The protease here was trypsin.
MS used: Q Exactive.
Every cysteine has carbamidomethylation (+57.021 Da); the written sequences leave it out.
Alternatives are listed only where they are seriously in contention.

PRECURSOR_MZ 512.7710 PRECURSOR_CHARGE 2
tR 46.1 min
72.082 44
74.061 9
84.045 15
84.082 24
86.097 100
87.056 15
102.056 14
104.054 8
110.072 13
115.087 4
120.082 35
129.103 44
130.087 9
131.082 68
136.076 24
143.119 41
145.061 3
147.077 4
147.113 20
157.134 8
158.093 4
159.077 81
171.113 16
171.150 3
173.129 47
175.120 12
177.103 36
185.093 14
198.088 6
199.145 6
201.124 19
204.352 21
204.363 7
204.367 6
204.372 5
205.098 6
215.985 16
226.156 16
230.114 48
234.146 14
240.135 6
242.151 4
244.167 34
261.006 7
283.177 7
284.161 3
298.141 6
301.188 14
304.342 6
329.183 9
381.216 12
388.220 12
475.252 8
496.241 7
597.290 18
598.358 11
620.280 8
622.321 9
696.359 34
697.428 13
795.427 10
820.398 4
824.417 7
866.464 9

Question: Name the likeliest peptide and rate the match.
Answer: SAAVVTDFSK
Probability correct: 99%

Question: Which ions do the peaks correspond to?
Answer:
mz,ion
147.113,y1
234.146,y2
381.216,y3
496.241,y4
597.290,y5
696.359,y6
795.427,y7
866.464,y8
159.077,b2
230.114,b3
329.183,b4
129.103,y1-H2O
130.087,y1-NH3
131.082,a2
301.188,a4
242.151,AAV internal
72.082,Imm-V
74.061,Imm-T
84.082,Imm-K-NH3
120.082,Imm-F

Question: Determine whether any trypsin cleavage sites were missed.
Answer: It has none.